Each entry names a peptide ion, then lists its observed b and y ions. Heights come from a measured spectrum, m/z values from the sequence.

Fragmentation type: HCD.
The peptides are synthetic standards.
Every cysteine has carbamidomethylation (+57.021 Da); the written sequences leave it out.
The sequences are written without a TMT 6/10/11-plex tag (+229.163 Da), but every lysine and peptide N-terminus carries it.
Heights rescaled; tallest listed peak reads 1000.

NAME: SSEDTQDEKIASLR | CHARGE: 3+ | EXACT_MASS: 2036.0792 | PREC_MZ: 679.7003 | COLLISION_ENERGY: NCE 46
Peak	m/z	intensidade	atribuição
1	175.119	690	y1
2	288.203	90	y2
3	317.202	230	b1
4	375.235	130	y3
5	404.234	190	b2
6	446.272	250	y4
7	458.811	70	y6++
8	523.332	210	y7++
9	533.277	360	b3
10	559.356	150	y5
11	580.845	30	y8++
12	644.875	20	y9++
13	648.304	1000	b4
14	695.399	70	y10++
15	739.872	160	b9++
16	749.352	160	b5
17	752.912	20	y11++
18	796.414	50	b10++
19	831.933	20	b11++
20	877.410	80	b6
21	916.614	40	y6
22	992.437	300	b7
23	1045.657	50	y7
24	1121.480	120	b8
25	1160.684	50	y8
26	1389.790	20	y10

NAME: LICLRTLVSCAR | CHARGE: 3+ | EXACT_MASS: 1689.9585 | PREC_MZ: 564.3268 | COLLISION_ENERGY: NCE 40
Peak	m/z	intensidade	atribuição
1	175.119	1000	y1
2	246.156	110	y2
3	343.254	470	b1
4	406.187	100	y3
5	443.281	160	b5++
6	456.338	540	b2
7	481.764	40	y8++
8	493.219	520	y4
9	493.805	120	b6++
10	538.306	80	y9++
11	550.347	380	b7++
12	592.287	550	y5
13	599.881	210	b8++
14	616.369	520	b3
15	618.321	70	y10++
16	643.397	240	b9++
17	674.863	220	y11++
18	705.371	350	y6
19	723.412	210	b10++
20	729.453	190	b4
21	758.931	180	b11++
22	806.419	650	y7

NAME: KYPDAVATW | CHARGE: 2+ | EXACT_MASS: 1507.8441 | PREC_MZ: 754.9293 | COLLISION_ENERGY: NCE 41
Peak	m/z	intensidade	atribuição
1	205.097	90	y1
2	306.145	50	y2
3	481.789	1000	b4++
4	517.308	270	b5++
5	566.842	100	b6++
6	587.428	120	b1
7	602.361	30	b7++
8	750.491	40	b2
9	962.571	100	b4
10	1033.608	40	b5
11	1132.677	10	b6

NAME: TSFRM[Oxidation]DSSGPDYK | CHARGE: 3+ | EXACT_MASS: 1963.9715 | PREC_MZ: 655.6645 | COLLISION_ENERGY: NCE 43
Peak	m/z	intensidade	atribuição
1	331.218	180	b1
2	361.213	180	b4++
3	376.213	70	y4++
4	376.276	590	y1
5	404.724	20	y5++
6	418.250	280	b2
7	492.245	50	b6++
8	539.339	1000	y2
9	565.318	250	b3
10	654.366	250	y3
11	751.419	230	y4
12	808.440	220	y5
13	895.472	130	y6
14	982.504	140	y7
15	1097.531	50	y8

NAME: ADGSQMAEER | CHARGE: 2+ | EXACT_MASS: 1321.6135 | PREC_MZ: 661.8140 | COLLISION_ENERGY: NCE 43
Peak	m/z	intensidade	atribuição
1	175.119	1000	y1
2	301.207	220	b1
3	304.162	720	y2
4	416.234	540	b2
5	473.256	170	b3
6	504.241	70	y4
7	560.288	260	b4
8	635.282	80	y5
9	688.346	790	b5
10	819.387	310	b6
11	850.372	60	y7
12	890.424	210	b7
13	907.394	610	y8
14	1019.467	140	b8
15	1022.421	160	y9

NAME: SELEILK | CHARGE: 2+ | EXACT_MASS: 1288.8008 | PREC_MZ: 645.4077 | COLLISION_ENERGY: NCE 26
Peak	m/z	intensidade	atribuição
1	317.202	140	b1
2	376.276	1000	y1
3	446.245	560	b2
4	489.360	560	y2
5	559.329	480	b3
6	602.444	670	y3
7	688.371	830	b4
8	731.486	700	y4
9	801.456	510	b5
10	844.570	910	y5
11	914.540	640	b6
12	973.613	230	y6

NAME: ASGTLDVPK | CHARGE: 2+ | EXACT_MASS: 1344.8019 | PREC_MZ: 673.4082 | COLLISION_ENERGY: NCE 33
Peak	m/z	intensidade	atribuição
1	301.207	270	b1
2	376.276	210	y1
3	388.239	140	b2
4	445.261	80	b3
5	473.328	990	y2
6	546.308	120	b4
7	572.397	680	y3
8	659.393	130	b5
9	687.424	130	y4
10	774.419	1000	b6
11	800.508	60	y5
12	873.488	370	b7
13	901.556	30	y6
14	958.577	60	y7
15	1045.609	100	y8

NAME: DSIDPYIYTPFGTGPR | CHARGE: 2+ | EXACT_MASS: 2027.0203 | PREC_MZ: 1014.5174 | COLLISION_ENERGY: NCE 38
Peak	m/z	intensidade	atribuição
1	175.119	30	y1
2	272.172	30	y2
3	329.193	50	y3
4	345.197	320	b1
5	430.241	20	y4
6	432.229	330	b2
7	487.262	30	y5
8	545.313	150	b3
9	634.331	10	y6
10	660.340	1000	b4
11	731.383	120	y7
12	757.393	50	b5
13	832.431	50	y8
14	920.456	130	b6
15	995.495	110	y9
16	1033.540	90	b7
17	1108.579	60	y10
18	1196.604	40	b8
19	1271.642	30	y11
20	1297.651	30	b9
21	1368.695	780	y12
22	1483.722	60	y13
23	1683.838	20	y15

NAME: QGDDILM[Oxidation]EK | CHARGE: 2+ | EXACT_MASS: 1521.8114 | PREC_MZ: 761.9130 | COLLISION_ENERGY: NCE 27
Peak	m/z	intensidade	atribuição
1	358.229	400	b1
2	376.276	600	y1
3	530.277	1000	b3
4	645.304	800	b4
5	758.388	200	b5
6	878.522	200	y5
7	993.549	200	y6

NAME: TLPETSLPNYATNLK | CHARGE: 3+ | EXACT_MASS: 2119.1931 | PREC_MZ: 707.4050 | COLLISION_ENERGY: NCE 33
Peak	m/z	intensidade	atribuição
1	331.218	120	b1
2	376.276	1000	y1
3	444.302	700	b2
4	489.360	500	y2
5	575.327	220	y8++
6	603.403	500	y3
7	670.397	260	b4
8	704.450	820	y4
9	771.445	210	b5
10	775.488	500	y5
11	858.477	640	b6
12	938.551	210	y6
13	971.561	720	b7
14	1052.594	60	y7
15	1149.646	250	y8
16	1182.657	70	b9